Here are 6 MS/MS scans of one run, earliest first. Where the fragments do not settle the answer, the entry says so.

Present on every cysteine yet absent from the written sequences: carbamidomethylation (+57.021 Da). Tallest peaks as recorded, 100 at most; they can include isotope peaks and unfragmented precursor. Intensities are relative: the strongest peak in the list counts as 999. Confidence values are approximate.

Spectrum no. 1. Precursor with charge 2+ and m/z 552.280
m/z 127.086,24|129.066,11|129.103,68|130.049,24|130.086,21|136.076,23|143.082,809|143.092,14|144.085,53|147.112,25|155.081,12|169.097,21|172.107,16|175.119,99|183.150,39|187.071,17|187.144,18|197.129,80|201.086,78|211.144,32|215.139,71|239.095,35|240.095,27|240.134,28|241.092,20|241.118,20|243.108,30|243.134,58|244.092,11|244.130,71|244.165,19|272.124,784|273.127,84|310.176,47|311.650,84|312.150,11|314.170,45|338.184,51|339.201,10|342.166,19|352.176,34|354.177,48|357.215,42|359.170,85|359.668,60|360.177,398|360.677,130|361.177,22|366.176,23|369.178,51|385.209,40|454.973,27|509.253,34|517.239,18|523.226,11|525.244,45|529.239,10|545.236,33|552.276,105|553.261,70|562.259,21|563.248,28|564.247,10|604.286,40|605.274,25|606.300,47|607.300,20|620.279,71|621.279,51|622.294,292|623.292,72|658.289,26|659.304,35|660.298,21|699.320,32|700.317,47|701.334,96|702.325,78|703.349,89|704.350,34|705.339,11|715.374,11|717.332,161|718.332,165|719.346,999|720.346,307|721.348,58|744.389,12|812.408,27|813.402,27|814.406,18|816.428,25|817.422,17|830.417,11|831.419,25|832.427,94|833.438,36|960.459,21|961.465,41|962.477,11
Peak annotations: y1 +R = 175.119, y2 +Y = 338.184, y5 +P[+15.9949]GN = 622.294, y5^2 = 311.650, y6 +P = 719.346, y6^2 = 360.177, y7 +L = 832.427, y8 +E = 961.465, b2 +AA = 143.082, b3 +E = 272.124, b4 +L = 385.209, y5-17 = 605.274, y6-17 = 702.325, a3 = 244.130, a4 = 357.215, precursor^2 = 552.276, int(LP-28) = 183.150, int(AE) = 201.086, int(LP) = 211.144, int(EL-28) = 215.139, int(EL) = 243.134, int(AEL) = 314.170, int(PP[+15.9949]GNY) = 545.236, imm Y = 136.076, b2 iso1 = 144.085, b3 iso1 = 273.127, y5^2 iso1 = 312.150, y6^2 iso1 = 360.677, y6^2 iso2 = 361.177, y5 iso1 = 623.292, y6 iso1 = 720.346, y6 iso2 = 721.348, y8 iso1 = 962.477
Call: AAELPP[+15.9949]GNYR
ID confidence: likely, 75%

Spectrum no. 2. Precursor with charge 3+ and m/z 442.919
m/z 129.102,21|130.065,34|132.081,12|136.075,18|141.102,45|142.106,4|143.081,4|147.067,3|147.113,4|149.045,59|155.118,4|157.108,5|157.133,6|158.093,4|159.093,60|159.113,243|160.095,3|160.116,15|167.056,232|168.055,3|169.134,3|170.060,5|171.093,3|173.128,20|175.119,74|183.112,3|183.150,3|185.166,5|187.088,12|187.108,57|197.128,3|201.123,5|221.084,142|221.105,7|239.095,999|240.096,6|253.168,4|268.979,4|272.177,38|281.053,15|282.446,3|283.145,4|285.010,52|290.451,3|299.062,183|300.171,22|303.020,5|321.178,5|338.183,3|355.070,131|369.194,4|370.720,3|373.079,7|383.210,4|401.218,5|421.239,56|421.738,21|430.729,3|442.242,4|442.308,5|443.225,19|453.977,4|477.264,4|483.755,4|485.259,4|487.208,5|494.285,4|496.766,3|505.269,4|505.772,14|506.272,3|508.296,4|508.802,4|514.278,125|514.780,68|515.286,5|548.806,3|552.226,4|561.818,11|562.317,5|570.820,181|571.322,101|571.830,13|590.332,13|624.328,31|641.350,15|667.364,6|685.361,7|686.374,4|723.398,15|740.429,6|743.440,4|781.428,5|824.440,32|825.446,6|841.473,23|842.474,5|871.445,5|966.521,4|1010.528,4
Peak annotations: y1 +R = 175.119, y3 +YR = 494.285, y4 +F = 641.350, y4^2 = 321.178, y6 +TV = 841.473, y6^2 = 421.239, y7^2 +W = 514.278, y8^2 +L = 570.820, b2 +SV = 187.108, y1-18 = 157.108, y1-17 = 158.093, y4-17 = 624.328, y5-17 = 723.398, y6-17 = 824.440, y7-17 = 1010.528, y7-18^2 = 505.269, y8-18^2 = 561.818, a2 = 159.113, int(LWT-18) = 383.210, int(LWT) = 401.218, imm Y = 136.075, imm W = 159.093, imm W iso1 = 160.095, a2 iso1 = 160.116, y6^2 iso1 = 421.738, y7^2 iso1 = 514.780, y7^2 iso2 = 515.286, y8-18^2 iso1 = 562.317, y8^2 iso1 = 571.322, y6-17 iso1 = 825.446, y6 iso1 = 842.474
Call: SVLWTVFYRR
ID confidence: near certain, 99%

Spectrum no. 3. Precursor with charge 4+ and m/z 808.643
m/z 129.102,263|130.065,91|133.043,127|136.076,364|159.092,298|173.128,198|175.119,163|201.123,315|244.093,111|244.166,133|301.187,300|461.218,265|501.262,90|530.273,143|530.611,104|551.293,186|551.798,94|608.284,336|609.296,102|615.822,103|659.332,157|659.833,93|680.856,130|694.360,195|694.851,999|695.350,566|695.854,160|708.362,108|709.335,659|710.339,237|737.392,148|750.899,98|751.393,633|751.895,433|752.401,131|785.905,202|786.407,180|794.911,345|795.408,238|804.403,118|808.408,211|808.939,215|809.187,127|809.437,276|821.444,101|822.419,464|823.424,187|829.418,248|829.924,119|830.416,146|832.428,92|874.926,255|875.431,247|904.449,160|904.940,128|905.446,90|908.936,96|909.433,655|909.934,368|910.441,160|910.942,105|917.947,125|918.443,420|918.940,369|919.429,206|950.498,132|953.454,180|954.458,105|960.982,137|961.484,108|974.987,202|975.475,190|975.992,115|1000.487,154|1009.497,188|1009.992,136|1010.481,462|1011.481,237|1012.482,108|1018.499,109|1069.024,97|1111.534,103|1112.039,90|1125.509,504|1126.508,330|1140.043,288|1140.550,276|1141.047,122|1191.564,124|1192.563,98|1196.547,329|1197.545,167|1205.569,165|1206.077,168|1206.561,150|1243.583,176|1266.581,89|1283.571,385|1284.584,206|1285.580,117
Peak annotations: y2 +PK = 244.166, y3 +G = 301.187, y4 +C = 461.218, y5 +F = 608.284, y6 +T = 709.335, y7 +L = 822.419, y8 +M = 953.454, y9 +G = 1010.481, y10 +D = 1125.509, y11 +A = 1196.547, y12 +S = 1283.571, b9^2 = 551.293, b10^2 +Q[+0.9840] = 615.822, b11^2 +S = 659.332, b12^2 +A = 694.851, b13^2 +L = 751.393, b13^3 = 501.262, b14^2 +S = 794.911, b14^3 = 530.273, b15^2 +C = 874.926, b16^2 +S = 918.443, b17^2 +L = 974.987, b18^2 +S = 1018.499, b20^2 +AD = 1111.534, b21^2 +G = 1140.043, b22^2 +M = 1205.569, y1-18 = 129.102, y7-18 = 804.403, b14-18^2 = 785.905, b16-18^2 = 909.433, b18-18^2 = 1009.497, int(LS-28) = 173.128, int(LS) = 201.123, int(ADG) = 244.093, imm C(cam) = 133.043, imm Y = 136.076, b14^3 iso1 = 530.611, b9^2 iso1 = 551.798, b11^2 iso1 = 659.833, b12^2 iso1 = 695.350, b12^2 iso2 = 695.854, y6 iso1 = 710.339, b13^2 iso1 = 751.895, b13^2 iso2 = 752.401, b14-18^2 iso1 = 786.407, b14^2 iso1 = 795.408, y7 iso1 = 823.424, b15^2 iso1 = 875.431, b16-18^2 iso1 = 909.934, b16-18^2 iso2 = 910.441, b16-18^2 iso3 = 910.942, b16^2 iso1 = 918.940, y8 iso1 = 954.458, b18-18^2 iso1 = 1009.992, y9 iso1 = 1011.481, y9 iso2 = 1012.482, b20^2 iso1 = 1112.039, y10 iso1 = 1126.508, b21^2 iso1 = 1140.550, b21^2 iso2 = 1141.047, y11 iso1 = 1197.545, b22^2 iso1 = 1206.077, y12 iso1 = 1284.584, y12 iso2 = 1285.580
Call: RYRLPSNVDQ[+0.9840]SALSCSLSADGMLTFCGPK
ID confidence: toss-up, 60%
Alternative assignments: RYRLPSN[+0.9840]VDQSALSCSLSADGMLTFCGPK, long shot, 35%

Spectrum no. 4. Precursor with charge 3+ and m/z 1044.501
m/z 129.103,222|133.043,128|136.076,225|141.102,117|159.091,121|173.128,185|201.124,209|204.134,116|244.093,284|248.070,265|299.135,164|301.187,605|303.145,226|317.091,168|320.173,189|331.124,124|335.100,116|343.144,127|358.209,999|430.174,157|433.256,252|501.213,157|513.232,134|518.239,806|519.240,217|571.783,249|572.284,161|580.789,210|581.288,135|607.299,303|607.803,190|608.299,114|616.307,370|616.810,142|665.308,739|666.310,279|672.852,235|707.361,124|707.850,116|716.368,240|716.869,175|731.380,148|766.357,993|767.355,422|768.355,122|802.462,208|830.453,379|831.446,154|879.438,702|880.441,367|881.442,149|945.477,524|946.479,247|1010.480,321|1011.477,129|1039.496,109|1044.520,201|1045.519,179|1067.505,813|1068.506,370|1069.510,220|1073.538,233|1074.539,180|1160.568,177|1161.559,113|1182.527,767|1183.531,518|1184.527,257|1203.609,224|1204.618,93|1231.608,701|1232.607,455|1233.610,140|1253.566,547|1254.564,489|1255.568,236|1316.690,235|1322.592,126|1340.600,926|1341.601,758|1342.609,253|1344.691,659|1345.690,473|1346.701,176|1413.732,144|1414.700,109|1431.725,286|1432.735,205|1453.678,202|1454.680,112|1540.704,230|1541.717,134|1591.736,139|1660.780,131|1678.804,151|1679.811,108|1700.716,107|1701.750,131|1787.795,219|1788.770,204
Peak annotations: no assignments
Call: no confident match

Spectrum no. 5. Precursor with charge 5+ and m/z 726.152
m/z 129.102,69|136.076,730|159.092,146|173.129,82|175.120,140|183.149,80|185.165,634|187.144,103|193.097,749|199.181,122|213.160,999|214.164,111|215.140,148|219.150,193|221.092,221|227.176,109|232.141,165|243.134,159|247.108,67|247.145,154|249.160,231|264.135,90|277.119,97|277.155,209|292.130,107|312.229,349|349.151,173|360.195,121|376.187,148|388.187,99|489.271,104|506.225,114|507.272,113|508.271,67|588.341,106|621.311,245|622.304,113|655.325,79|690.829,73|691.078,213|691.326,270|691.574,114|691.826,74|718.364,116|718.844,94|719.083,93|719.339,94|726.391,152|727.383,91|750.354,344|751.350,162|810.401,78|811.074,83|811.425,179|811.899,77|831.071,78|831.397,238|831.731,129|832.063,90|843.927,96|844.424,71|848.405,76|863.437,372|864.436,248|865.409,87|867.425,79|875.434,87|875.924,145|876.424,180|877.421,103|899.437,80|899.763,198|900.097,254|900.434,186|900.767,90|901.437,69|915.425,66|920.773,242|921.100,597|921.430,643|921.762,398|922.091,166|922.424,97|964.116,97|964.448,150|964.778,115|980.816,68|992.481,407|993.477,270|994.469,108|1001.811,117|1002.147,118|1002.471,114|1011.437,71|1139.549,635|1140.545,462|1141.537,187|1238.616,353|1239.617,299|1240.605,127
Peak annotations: y1 +R = 175.120, y12^2 = 718.364, y14^2 +EW = 875.924, y15^3 +N = 622.304, y19^3 = 831.071, y22^3 +PGD = 920.773, b2 +GY = 221.092, b3 +Q = 349.151, b7 = 867.425, b18^3 = 750.354, y14-64^2 = 843.927, a2 = 193.097, imm Y = 136.076, imm W = 159.092, y14-64^2 iso1 = 844.424, y14^2 iso1 = 876.424, y22^3 iso1 = 921.100, y22^3 iso2 = 921.430, y22^3 iso3 = 921.762
Call: GYQYLLEPGDFRHWNEWGAFQPQ[+0.9840]M[+15.9949]QSLRR
ID confidence: long shot, 25%
Alternative assignments: GYQYLLEPGDFRHWNEWGAFQPQM[+15.9949]Q[+0.9840]SLRR, long shot, 20%; GYQYLLEPGDFRHWNEWGAFQ[+0.9840]PQM[+15.9949]QSLRR, long shot, 20%; GYQYLLEPGDFRHWNEWGAFQPQM[+15.9949]QSLRR picked at isotope +1, long shot, 15%

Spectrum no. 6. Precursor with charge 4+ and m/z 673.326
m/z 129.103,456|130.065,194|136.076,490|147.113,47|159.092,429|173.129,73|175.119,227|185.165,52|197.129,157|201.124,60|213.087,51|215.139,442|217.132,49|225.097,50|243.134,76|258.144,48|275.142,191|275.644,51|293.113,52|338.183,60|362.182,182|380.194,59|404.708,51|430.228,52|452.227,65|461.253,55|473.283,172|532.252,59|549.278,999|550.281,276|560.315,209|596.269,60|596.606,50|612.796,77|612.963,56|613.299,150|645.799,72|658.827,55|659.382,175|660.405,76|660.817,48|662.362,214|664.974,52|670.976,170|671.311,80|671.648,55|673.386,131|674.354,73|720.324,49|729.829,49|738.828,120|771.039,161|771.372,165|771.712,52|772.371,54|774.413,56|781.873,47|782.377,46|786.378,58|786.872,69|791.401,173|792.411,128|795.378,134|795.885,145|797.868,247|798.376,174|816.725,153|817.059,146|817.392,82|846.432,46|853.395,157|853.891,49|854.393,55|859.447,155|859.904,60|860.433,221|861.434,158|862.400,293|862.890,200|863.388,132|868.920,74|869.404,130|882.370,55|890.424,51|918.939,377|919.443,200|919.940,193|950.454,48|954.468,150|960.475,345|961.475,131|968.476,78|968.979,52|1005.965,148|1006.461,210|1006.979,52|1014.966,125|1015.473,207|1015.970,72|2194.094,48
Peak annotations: y1 +R = 175.119, y2 +Y = 338.183, y3 +N = 452.227, y4 +P = 549.278, y4^2 = 275.142, y5 +L = 662.362, y6 +E = 791.401, y7 +Y = 954.468, y13^2 = 862.400, y14^2 +L = 918.939, y15^2 +V = 968.476, y18^3 +SCK = 771.039, y19^3 +H = 816.725, y19^4 = 612.796, b2 +EI = 243.134, b3 +H = 380.194, b10^2 = 596.269, b11^2 +V = 645.799, b12^2 +W = 738.828, b13^2 +I = 795.378, b14^2 +F = 868.920, b15^2 +Y = 950.454, b16^2 +E = 1014.966, y4-17 = 532.252, y13-18^2 = 853.395, b3-18 = 362.182, b12-18^2 = 729.829, b13-18^2 = 786.378, b13-17^2 = 786.872, b14-18^2 = 859.904, b16-18^2 = 1005.965, b16-17^2 = 1006.461, a2 = 215.139, int(HS) = 225.097, int(YE) = 293.113, imm Y = 136.076, imm W = 159.092, y4^2 iso1 = 275.644, y4 iso1 = 550.281, y18^3 iso1 = 771.372, y18^3 iso2 = 771.712, y6 iso1 = 792.411, b13^2 iso1 = 795.885, y19^3 iso1 = 817.059, y19^3 iso2 = 817.392, y13-18^2 iso1 = 853.891, y13-18^2 iso2 = 854.393, y14^2 iso1 = 919.443, y14^2 iso2 = 919.940, y15^2 iso1 = 968.979, b16^2 iso1 = 1015.473, b16^2 iso2 = 1015.970
Call: EIHSCKVLEGVWIFYELPNYR, carrying a calcium ion in place of two protons (+37.947 Da) at an undetermined site
ID confidence: very likely, 90%

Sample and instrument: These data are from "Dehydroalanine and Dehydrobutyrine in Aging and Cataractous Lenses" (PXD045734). The sample is from Homo sapiens. Recorded for this sample: material: lens fiber cells; extract: urea-insoluble fraction; lens region: inner nucleus. Proteins were digested with trypsin. MS instrument: Q Exactive | fragmentation: HCD.